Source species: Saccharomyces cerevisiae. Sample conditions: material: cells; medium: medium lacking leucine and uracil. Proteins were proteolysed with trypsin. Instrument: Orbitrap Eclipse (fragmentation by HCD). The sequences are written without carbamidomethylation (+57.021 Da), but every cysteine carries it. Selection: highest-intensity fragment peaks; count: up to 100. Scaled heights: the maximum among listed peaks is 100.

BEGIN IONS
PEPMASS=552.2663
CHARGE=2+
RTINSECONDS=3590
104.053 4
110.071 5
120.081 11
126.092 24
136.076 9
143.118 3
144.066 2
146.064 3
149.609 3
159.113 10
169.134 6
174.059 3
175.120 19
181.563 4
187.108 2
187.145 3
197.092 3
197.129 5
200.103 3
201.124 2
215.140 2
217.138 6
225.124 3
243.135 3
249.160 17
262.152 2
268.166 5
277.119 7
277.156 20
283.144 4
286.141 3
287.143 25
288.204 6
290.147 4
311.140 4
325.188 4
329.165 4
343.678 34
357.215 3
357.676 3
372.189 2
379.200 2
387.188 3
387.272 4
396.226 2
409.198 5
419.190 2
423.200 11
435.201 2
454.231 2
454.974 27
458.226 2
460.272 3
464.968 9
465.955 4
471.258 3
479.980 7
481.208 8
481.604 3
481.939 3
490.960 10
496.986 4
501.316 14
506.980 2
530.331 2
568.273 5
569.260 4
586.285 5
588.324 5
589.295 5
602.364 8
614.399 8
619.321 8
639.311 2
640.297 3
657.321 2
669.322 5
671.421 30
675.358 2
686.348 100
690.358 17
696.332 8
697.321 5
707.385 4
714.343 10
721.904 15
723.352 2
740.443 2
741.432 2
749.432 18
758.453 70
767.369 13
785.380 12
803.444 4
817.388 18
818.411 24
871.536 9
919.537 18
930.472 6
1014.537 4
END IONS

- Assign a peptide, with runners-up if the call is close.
  1. [+42.0106]-MLMPK[+42.0106]EDR	99%

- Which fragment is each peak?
  y5 (686.35) | y5^2 (343.68) | b2 (287.14) | immonium K(ac)-17 (126.09) | y1 (175.12) | y6 (817.39) | y7 (930.47) | y4 (589.30) | y6^2 (409.20) | y5-17 (669.32) | immonium M (104.05) | y2 (290.15) | immonium K(ac) (143.12) | a1 (146.06) | b1 (174.06) | y3 (419.19)

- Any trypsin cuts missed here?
  Missed cleavages: none.

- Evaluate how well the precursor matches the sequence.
  The error is +2.7 ppm relative to the theoretical m/z of 552.2648.

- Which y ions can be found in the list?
  y1, y2, y3, y4, y5, y6 and y7.